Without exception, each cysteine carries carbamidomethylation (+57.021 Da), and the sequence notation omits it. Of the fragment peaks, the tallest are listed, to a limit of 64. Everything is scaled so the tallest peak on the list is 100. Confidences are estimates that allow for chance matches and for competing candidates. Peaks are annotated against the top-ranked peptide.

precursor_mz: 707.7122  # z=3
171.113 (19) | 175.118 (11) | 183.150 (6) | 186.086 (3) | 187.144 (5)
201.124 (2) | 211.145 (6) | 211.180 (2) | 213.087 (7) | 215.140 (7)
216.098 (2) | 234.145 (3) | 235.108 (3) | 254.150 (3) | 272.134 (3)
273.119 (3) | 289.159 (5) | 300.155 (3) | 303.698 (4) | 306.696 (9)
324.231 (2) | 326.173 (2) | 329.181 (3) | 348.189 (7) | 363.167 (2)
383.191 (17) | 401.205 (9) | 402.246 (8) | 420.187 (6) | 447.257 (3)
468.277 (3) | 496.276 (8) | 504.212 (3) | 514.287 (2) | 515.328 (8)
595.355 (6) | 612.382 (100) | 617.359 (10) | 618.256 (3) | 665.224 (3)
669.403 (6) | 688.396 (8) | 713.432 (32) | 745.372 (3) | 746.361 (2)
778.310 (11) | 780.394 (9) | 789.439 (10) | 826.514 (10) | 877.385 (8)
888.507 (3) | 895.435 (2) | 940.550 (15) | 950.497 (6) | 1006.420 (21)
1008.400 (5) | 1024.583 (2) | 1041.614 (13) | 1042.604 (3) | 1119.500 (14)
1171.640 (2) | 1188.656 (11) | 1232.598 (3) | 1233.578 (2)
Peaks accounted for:
* 171.113 = b2
* 175.118 = y1
* 183.150 = int PL-CO
* 186.086 = int GQ
* 187.144 = int TI-CO
* 211.145 = int PL
* 215.140 = int TI
* 216.098 = int TN
* 235.108 = int FS
* 272.134 = y2-NH3
* 273.119 = int SGQ
* 289.159 = y2
* 300.155 = b3
* 306.696 = y5++
* 329.181 = int TNL
* 348.189 = int IFS
* 363.167 = int FTN
* 383.191 = b4-H2O
* 401.205 = b4
* 402.246 = y3
* 420.187 = int FSGQ
* 496.276 = b5-H2O
* 514.287 = b5
* 515.328 = y4
* 595.355 = y5-NH3
* 612.382 = y5
* 713.432 = y6
* 826.514 = y7
* 940.550 = y8
* 1024.583 = y9-NH3
* 1041.614 = y9
* 1171.640 = y10-NH3
* 1188.656 = y10
Proposed peptide: GLETIFSGQFTNLTPLINR
Confidence: fairly confident
PTMs: none | Calculated mass: 2120.1266 Da | Bonds covered: 14 of 18 | Precursor neutral mass: 2120.115 Da | Residues the ladder does not order: G1-L2, F6-Q9

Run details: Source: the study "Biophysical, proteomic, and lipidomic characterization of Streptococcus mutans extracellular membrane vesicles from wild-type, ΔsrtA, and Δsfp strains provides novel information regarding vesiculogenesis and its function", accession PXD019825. The sample was obtained from Streptococcus mutans serotype C. Recorded for this sample: material: cytoplasmic membrane; medium: Terleckyj defined medium; genotype: srtA deletion. Digested with trypsin. These spectra were measured on Q Exactive HF.